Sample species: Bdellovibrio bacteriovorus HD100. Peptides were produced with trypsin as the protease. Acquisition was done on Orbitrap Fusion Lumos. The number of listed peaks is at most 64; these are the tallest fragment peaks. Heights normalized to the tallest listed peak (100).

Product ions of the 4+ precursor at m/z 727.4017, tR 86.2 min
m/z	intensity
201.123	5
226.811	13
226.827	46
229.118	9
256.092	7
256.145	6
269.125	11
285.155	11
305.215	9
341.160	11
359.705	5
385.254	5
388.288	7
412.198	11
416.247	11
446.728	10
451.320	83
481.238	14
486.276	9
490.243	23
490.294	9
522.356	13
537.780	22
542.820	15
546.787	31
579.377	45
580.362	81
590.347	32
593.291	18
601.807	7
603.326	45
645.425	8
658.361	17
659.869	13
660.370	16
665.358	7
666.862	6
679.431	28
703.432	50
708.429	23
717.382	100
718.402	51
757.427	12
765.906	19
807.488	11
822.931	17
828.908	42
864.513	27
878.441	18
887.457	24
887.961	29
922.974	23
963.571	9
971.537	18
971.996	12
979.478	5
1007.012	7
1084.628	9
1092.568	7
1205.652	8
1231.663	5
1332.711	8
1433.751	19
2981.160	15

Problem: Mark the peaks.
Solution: 717.382 [b10 2+], 451.320 [y1], 580.362 [y2], 603.326 [b8 2+], 546.787 [b7 2+], 887.961 [b13 2+ 13C], 679.431 [y3], 864.513 [y5], 887.457 [b13 2+], 922.974 [b14 2+], 490.243 [b6 2+], 537.780 [b7-H2O 2+], 765.906 [b11 2+], 1433.751 [b10], 660.370 [b9 2+ 13C], 481.238 [b6-H2O 2+], 659.869 [b9 2+], 341.160 [int. PWG], 285.155 [int. VGQ], 412.198 [int. PWGA], 807.488 [y4], 446.728 [b5 2+], 229.118 [int. ID], 305.215 [tag ion], 963.571 [y6], 1205.652 [b8], 1092.568 [b7], 979.478 [b6], 201.123 [int. SL]

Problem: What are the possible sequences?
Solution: [TMTpro]-ETYGHSLIIDPWGAVVGQVEK[TMTpro]
Confidence in the match: 99%
Other possibilities: none

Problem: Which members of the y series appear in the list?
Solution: y1, y2, y3, y4, y5 and y6.

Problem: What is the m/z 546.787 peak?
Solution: You are looking at b7 2+ at m/z 546.787, which corresponds to the first 7 residues (ETYGHSL), charge 2+.

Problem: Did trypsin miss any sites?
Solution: Missed cleavages: none.

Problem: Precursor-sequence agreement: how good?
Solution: The calculated m/z equals 727.4031; accordingly, the error equals -2.0 ppm.